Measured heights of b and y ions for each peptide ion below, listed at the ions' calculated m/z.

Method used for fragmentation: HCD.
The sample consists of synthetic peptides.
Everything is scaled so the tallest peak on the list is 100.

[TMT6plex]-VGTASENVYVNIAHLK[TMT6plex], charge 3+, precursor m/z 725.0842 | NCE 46
888.462(100) = b7
376.276(79) = y1
774.419(79) = b6
489.360(55) = y2
487.308(54) = b3
558.345(52) = b4
645.377(46) = b5
329.239(38) = b1
386.260(27) = b2
987.531(15) = b8
626.419(13) = y3
697.456(7) = y4
313.713(4) = y3^2
1150.594(4) = b9

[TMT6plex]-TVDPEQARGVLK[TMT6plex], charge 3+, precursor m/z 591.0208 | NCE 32
613.875(100) = y9^2
545.313(49) = b3
500.827(8) = y7^2
645.450(5) = y4
489.360(3) = y2

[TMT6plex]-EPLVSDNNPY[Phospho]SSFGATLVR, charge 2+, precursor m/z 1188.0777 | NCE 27
359.213(100) = b1
870.477(64) = b6
1008.975(57) = y18^2
1098.563(48) = b8
1277.593(48) = y11
668.418(47) = b4
1505.678(35) = y13
175.119(25) = y1
1707.737(24) = y15
569.350(18) = b3
755.450(13) = b5
616.378(9) = y6
984.520(9) = b7
763.446(8) = y7
1391.635(8) = y12
274.187(7) = y2
387.271(7) = y3
1620.705(7) = y14
488.319(6) = y4
1806.806(6) = y16
559.356(5) = y5
937.510(5) = y9
850.478(4) = y8

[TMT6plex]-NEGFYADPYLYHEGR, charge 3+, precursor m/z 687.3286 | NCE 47
530.277(100) = b3
677.346(79) = b4
473.256(43) = b2
232.140(40) = y2
344.213(34) = b1
661.305(29) = y5
498.242(25) = y4
175.119(21) = y1
361.183(20) = y3
774.389(19) = y6
1026.473(16) = b7
840.409(15) = b5
249.625(12) = y4^2
937.453(9) = y7
1034.505(9) = y8
911.446(4) = b6
331.156(2) = y5^2

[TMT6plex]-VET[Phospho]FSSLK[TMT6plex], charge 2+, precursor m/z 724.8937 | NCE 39
376.276(100) = y1
329.239(48) = b1
458.281(43) = b2
810.492(34) = y5
663.424(30) = y4
576.392(23) = y3
489.360(19) = y2

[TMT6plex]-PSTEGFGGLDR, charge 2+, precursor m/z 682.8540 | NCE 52
175.119(100) = y1
701.367(17) = b5
414.255(14) = b2
515.303(10) = b3
644.345(10) = b4
290.146(7) = y2
721.363(6) = y7
517.273(4) = y5
259.140(3) = y5^2
460.251(3) = y4
905.457(3) = b7
403.230(2) = y3
848.435(2) = b6
962.478(1) = b8

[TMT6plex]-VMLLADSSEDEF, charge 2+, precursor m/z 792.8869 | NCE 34
686.447(100) = b4
573.363(80) = b3
872.511(75) = b6
757.484(66) = b5
959.543(36) = b7
460.279(28) = b2
329.239(23) = b1
1290.645(19) = b10
166.086(17) = y1
1175.618(15) = b9
1046.575(14) = b8
295.129(4) = y2
1419.688(3) = b11

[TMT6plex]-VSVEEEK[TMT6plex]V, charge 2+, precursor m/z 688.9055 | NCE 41
329.239(100) = b1
416.271(98) = b2
644.382(76) = b4
475.344(59) = y2
1048.572(49) = y7
604.387(45) = y3
773.424(43) = b5
902.467(42) = b6
862.472(34) = y5
515.339(32) = b3
733.429(31) = y4
961.540(12) = y6
630.366(8) = b7^2

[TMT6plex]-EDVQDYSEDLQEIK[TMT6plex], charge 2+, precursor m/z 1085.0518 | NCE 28
816.394(100) = b5
376.276(85) = y1
474.240(62) = b2
1353.710(49) = y9
859.545(46) = y5
1310.559(38) = b9
489.360(30) = y2
618.402(30) = y3
573.308(25) = b3
1190.647(23) = y8
974.572(21) = y6
359.213(19) = b1
701.367(18) = b4
746.461(15) = y4
1195.532(13) = b8
1680.744(13) = b12
1695.864(12) = y12
979.457(11) = b6
1793.828(11) = b13
1423.643(10) = b10

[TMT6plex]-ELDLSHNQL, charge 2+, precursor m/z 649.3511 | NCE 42
587.324(100) = b3
787.440(69) = b5
700.408(43) = b4
359.213(19) = b1
519.775(13) = b7^2
472.297(11) = b2
462.753(8) = b6^2
511.262(3) = y4
132.102(2) = y1
924.499(2) = b6
583.804(1) = b8^2

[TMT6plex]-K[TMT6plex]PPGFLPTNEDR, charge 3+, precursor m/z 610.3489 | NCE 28
549.857(100) = b6^2
175.119(80) = y1
294.218(80) = b1^2
290.146(70) = y2
621.809(63) = y11^2
587.428(50) = b1
493.315(44) = b5^2
827.964(39) = b11^2
770.450(37) = b10^2
731.332(34) = y6
1242.611(18) = y11
342.744(15) = b2^2
366.170(15) = y6^2
419.781(14) = b4^2
648.908(10) = b8^2
705.929(9) = b9^2
1098.708(8) = b6
573.283(6) = y10^2
1145.559(6) = y10
634.279(4) = y5
844.416(4) = y7
422.712(3) = y7^2
985.624(3) = b5
1048.506(3) = y9
533.231(2) = y4
991.484(2) = y8
598.384(1) = b7^2